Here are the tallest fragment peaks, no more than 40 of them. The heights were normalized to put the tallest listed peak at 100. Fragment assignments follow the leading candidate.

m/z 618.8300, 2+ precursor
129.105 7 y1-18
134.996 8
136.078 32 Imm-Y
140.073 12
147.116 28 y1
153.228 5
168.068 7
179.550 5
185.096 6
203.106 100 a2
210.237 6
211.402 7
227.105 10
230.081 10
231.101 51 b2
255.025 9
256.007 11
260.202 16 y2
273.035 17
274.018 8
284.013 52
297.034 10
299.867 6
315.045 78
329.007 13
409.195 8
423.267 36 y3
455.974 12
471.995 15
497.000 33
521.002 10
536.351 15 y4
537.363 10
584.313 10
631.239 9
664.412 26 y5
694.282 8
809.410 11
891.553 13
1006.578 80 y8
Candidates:
1. TEDNLQIYLK, probability 99%
Modified residues: none | Formula: C55H89N13O19 | Calculated mass: 1235.6398 Da | Share of listed intensity explained: 48% | Source protein: Transcription factor E2F2 (E2F2, Q14209) | Precursor neutral mass: 1235.645 Da

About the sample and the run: Organism of origin: Homo sapiens. The proteins had been digested by trypsin. The spectra were recorded with HCD fragmentation.